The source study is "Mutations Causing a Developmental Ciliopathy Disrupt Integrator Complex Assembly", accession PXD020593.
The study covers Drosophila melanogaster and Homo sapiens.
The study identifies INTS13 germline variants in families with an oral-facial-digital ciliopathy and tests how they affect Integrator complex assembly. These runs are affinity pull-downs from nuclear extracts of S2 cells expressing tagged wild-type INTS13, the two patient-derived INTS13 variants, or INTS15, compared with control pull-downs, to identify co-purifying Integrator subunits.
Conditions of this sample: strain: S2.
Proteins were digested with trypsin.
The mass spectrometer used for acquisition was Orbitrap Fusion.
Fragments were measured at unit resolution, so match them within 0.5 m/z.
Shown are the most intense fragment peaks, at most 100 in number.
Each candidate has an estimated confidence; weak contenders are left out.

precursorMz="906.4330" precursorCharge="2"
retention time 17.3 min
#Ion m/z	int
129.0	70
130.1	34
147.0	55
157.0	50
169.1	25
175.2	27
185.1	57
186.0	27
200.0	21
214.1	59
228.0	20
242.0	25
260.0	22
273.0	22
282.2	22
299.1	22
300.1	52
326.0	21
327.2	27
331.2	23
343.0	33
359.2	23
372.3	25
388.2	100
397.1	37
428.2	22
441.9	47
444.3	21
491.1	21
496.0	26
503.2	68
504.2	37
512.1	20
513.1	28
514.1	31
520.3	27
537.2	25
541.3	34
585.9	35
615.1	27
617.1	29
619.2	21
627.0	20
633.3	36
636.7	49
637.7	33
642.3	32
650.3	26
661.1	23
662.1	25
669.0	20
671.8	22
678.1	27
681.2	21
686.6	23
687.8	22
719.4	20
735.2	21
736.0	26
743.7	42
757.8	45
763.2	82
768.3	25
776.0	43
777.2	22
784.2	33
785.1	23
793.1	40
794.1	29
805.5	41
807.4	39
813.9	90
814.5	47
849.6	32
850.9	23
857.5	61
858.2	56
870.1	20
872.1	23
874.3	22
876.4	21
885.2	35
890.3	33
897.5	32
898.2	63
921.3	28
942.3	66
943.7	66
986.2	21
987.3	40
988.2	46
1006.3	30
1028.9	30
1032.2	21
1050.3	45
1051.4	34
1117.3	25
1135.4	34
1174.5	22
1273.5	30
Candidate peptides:
1) AINSQENLGTYTC[Carbamidomethyl]NVK (prob. 99%)
Monoisotopic mass: 1810.8520 Da
Precursor error: -0.3 ppm
Share of listed intensity explained: 17%
Bond coverage: 8 of 15
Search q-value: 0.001
Protein: Anaphase-promoting complex subunit 4 (APC4, Q95R47)
Location: 111-126
Neutral mass: 1810.851 Da
Stretches of unproven order: A1-I2, S4-Q5, E6-L8, Y11-T12, C13-V15
Explained peaks:
| m/z | ion |
|---|---|
| 129.0 | y1-18 |
| 942.3 | y8 |
| 185.1 | b2 |
| 147.0 | y1 |
| 157.0 | a2 |
| 814.5 | y14^2 |
| 885.2 | y7 |
| 784.2 | y6 |
| 897.5 | prec-18^2 |
| 514.1 | b5 |
| 520.3 | y4 |
| 615.1 | a6 |
| 299.1 | b3 |
| 282.2 | b3-17 |
| 1174.5 | b11-17 |